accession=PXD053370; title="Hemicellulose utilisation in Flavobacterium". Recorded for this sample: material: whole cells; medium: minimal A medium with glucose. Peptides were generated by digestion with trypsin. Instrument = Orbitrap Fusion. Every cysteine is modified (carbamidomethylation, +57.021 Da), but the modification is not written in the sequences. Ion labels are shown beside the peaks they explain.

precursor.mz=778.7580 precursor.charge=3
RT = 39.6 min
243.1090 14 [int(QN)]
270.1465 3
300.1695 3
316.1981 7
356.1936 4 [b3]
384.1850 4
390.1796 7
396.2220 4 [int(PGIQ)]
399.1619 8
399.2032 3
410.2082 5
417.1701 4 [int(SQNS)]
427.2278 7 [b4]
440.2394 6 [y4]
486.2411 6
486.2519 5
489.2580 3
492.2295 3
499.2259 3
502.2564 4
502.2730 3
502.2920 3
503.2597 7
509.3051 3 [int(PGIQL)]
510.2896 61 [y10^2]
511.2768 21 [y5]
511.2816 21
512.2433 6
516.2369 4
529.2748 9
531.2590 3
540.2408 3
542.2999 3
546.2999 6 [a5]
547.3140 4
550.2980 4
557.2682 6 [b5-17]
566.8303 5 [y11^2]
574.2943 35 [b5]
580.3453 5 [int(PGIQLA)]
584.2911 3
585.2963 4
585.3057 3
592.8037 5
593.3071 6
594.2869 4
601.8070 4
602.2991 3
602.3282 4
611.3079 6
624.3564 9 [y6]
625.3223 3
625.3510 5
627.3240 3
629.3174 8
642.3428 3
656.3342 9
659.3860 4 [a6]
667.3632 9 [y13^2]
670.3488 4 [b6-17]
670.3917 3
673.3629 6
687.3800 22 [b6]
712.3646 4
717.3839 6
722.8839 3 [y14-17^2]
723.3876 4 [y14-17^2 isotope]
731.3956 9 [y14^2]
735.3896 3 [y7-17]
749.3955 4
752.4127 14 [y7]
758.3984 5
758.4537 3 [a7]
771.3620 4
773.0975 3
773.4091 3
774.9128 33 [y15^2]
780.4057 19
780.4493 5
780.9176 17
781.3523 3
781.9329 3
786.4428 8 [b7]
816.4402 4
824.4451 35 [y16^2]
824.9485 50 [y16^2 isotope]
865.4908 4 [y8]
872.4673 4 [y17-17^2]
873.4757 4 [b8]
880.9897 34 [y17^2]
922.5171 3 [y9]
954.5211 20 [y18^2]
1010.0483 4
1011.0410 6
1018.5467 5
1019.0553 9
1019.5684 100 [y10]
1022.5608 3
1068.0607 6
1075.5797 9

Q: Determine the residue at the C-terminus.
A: Arginine, written R.

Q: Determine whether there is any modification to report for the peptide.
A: No modifications to list.

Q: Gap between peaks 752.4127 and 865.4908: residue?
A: Peak-to-peak difference 113.0781; matches leucine or isoleucine (L/I), residue mass 113.0841.

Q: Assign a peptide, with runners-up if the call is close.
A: QINAFIVSQNSIPGIQLAHAGR (high)

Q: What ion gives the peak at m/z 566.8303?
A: The ion observed at m/z 566.8303 is y11^2. It represents the last 11 residues (IPGIQLAHAGR), charge 2+.

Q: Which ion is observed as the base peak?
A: Ion y10 is the peak at m/z 1019.5684: the last 10 residues (PGIQLAHAGR), charge 1+.

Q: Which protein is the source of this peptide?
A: NADPH dehydrogenase (namA, A0AAC9GIT8, Flavobacterium anhuiense), residues 85 to 106; number of other genes with the same peptide: 1.

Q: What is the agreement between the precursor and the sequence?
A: Calculated m/z 778.7607 implies an error of -3.5 ppm.